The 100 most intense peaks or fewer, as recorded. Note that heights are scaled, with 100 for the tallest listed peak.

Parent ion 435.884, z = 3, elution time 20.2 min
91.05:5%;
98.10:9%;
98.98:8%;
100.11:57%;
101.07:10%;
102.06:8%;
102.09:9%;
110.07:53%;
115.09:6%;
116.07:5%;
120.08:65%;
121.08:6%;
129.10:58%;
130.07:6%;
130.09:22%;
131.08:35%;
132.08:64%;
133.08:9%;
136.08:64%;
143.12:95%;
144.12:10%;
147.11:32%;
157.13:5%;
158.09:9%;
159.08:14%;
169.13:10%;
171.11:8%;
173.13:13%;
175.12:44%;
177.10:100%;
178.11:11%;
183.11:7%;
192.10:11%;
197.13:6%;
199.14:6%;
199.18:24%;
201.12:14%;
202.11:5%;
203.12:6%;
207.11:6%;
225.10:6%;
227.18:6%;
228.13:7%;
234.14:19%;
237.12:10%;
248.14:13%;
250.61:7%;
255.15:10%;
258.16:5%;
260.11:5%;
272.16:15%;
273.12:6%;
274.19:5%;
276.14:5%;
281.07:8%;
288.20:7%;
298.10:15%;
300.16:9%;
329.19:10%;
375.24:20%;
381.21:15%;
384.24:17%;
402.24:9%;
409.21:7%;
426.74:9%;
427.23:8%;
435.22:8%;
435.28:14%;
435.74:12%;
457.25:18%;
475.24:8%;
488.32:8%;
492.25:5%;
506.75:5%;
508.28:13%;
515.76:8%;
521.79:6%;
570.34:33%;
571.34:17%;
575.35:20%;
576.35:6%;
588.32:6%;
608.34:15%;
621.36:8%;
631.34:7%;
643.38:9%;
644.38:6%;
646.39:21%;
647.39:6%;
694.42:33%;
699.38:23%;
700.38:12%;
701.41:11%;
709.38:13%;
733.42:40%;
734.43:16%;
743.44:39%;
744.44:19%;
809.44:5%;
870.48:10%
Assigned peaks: {"175.12": "y1 +R", "274.19": "y2 +V", "375.24": "y3 +T", "488.32": "y4 +L", "575.35": "y5 +S", "646.39": "y6 +A", "733.42": "y7 +S", "870.48": "y8 +H", "515.76": "y9^2 +C(+57.02)", "276.14": "b2 +(+57.02)-FA", "158.09": "y1-17", "426.74": "y8-18^2", "506.75": "y9-18^2", "177.10": "a1", "248.14": "a2", "272.16": "int(ASL)", "110.07": "imm. H", "120.08": "imm. F", "121.08": "imm. F 13C", "178.11": "a1 13C", "576.35": "y5 13C", "647.39": "y6 13C", "734.43": "y7 13C"}
Proposed sequence: (+57.02)-FAC(+57.02)HSASLTVR
ID confidence: 70%
Could also be: another sequence or form (30%)
Measured neutral mass: 1304.630 Da

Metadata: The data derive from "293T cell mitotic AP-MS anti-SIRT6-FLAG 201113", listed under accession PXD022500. The origin of the sample is Homo sapiens. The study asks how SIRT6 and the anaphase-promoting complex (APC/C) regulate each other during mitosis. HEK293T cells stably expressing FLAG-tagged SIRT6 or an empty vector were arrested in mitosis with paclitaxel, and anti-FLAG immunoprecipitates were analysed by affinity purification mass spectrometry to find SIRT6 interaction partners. Sample conditions: strain: HEK293T; material: cells; treatment: paclitaxel (mitotic arrest); time: mitosis; medium: DMEM with 10% fetal bovine serum; extract: anti-FLAG immunoprecipitation, in-gel digest. Digestion enzyme: trypsin. Instrument = Q Exactive HF; fragmentation = HCD.